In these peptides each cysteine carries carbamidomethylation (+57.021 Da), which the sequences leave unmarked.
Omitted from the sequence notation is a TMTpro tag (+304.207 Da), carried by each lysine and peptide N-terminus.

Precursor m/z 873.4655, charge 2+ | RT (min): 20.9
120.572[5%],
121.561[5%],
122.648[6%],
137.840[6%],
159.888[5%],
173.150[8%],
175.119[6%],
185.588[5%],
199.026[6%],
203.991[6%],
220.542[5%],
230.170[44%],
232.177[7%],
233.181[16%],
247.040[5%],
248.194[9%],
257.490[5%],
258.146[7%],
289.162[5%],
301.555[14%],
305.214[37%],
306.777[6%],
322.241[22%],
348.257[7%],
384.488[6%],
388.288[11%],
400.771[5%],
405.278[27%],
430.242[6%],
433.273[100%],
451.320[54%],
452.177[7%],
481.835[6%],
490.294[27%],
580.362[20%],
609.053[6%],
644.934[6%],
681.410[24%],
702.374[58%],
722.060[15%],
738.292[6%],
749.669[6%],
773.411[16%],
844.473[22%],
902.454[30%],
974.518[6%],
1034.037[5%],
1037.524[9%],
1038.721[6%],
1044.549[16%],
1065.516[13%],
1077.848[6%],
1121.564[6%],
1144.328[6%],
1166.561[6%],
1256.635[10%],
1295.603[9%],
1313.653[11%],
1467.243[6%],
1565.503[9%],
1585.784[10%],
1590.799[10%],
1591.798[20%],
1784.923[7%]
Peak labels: y1 451.320, y2 580.362, y3 681.410, y4 844.473, y6 1044.549, y8 1256.635, y9 1313.653, b1 433.273, b2 490.294, b4 702.374, b5 773.411, b6 902.454, b7 1065.516, b8 1166.561, b9 1295.603, a1 405.278, a7 1037.524, intact tag 305.214
Match: QGPDAEYTEK - confident
Chemical formula: C64[13C]14H122N14[15N]4O26; Source protein: Ephrin type-B receptor 3 (Ephb3, A6JS76); Location: 582-591; Taxon: Rattus norvegicus

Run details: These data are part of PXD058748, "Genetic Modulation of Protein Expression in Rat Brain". Sample species: Rattus norvegicus. The sample: material: whole brain. The digesting enzyme was trypsin. Instrument: Orbitrap Fusion, HCD.